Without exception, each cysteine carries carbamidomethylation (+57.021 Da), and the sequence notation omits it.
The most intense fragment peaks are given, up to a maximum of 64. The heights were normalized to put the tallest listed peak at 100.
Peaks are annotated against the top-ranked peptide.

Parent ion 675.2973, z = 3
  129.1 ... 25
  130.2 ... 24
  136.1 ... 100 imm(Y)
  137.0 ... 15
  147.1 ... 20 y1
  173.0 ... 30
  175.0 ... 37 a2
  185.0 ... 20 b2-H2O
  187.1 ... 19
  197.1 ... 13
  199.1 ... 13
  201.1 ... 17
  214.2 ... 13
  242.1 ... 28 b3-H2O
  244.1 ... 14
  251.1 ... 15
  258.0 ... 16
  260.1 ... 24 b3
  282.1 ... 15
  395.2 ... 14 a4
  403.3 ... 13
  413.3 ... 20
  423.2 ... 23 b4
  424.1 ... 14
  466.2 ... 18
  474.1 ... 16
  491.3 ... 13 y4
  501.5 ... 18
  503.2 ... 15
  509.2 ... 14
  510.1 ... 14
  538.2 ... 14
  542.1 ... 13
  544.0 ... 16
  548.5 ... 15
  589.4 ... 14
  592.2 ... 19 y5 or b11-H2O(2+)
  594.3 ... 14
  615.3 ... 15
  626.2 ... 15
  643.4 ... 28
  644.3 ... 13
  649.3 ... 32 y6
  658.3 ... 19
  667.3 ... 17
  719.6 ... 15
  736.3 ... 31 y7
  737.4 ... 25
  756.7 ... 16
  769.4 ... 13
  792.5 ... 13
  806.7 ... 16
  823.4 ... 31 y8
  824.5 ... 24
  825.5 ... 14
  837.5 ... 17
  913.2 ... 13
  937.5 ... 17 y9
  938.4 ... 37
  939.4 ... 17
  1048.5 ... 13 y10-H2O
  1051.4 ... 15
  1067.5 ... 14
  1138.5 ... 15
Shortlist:
1. DSGYYSLTAENSSGTDTQK | 99%
Calculated mass: 2022.8654 Da
Error: +2.3 ppm
Share of listed intensity explained: 34%
Cleavages seen: 8 of 18
Protein match: Titin (TTN, Q8WZ42)
Location: 19892-19910
Taxon: Homo sapiens
Measured neutral mass: 2022.870 Da
Order not shown by the fragments: D1-G3, Y5-E10, G14-T15, D16-Q18

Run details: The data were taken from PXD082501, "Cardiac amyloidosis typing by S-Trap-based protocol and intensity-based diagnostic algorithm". Biological source: Homo sapiens. Recorded for this sample: material: endomyocardial biopsy, amyloid-rich microdissected area; clinical group: cardiac amyloidosis; extract: S-Trap tryptic digest. The proteins had been digested by trypsin. Instrument used: Orbitrap Fusion. Fragmentation used: HCD. The fragment scans are low resolution (about ±0.5 m/z).